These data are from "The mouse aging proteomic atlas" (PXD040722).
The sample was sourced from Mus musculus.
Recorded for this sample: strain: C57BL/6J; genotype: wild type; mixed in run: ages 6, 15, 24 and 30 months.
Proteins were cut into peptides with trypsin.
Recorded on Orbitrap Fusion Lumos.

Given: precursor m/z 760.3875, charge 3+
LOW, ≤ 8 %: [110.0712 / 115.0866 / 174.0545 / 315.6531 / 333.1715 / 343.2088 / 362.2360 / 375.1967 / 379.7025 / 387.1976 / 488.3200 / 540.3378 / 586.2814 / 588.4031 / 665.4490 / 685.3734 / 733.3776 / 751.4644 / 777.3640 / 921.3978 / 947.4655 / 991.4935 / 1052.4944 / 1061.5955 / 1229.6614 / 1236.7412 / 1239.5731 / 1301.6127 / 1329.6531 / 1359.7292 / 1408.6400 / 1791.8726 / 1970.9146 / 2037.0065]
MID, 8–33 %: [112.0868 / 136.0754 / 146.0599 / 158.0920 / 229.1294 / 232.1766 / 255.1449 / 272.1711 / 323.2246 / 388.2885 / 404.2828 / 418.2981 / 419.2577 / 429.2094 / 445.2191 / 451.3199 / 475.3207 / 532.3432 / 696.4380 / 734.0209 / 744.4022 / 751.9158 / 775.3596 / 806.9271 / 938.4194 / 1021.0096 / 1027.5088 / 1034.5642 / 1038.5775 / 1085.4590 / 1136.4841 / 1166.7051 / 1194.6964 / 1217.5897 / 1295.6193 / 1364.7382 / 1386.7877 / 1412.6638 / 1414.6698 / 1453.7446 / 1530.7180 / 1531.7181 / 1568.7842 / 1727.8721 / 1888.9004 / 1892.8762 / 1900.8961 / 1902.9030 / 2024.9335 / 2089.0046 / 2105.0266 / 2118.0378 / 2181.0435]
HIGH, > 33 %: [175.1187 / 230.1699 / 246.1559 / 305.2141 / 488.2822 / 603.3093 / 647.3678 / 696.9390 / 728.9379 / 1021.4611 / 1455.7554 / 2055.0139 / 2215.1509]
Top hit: [TMTpro]-NLDK[TMTpro]DM[Oxidation]YGDDLEAR
Conf.: 0.99
Modifications: a TMTpro tag on the N-terminus, a TMTpro tag on K4 and oxidation on M6
Elemental formula: C84[13C]14H157N21[15N]4O34S
Matched intensity: 42%
Protein match: SNW domain-containing protein 1 (Snw1, Q9CSN1)
Residues: 453-466
Species: Mus musculus
Observed mass: 2278.141 Da
Order not fixed by the main ion series: G8-D9
Peak labels: imm R-17 at 112.09; imm Y at 136.08; y1-17 at 158.09; y1 at 175.12; y2-17 at 229.13; y2 at 246.16; intact tag at 305.21; y3 at 375.20; b1 at 419.26; y4 at 488.28; b2 at 532.34; b4^2 at 540.34; y5-17 at 586.28; y5 at 603.31; b3 at 647.37; y7 at 775.36; y8-17 at 921.40; y8 at 938.42; y9-64 at 1021.46; y9 at 1085.46; y10-64 at 1136.48; a5 at 1166.71; b5 at 1194.70; y11-64 at 1568.78; b10-64 at 1727.87; b10 at 1791.87; b13 at 2105.03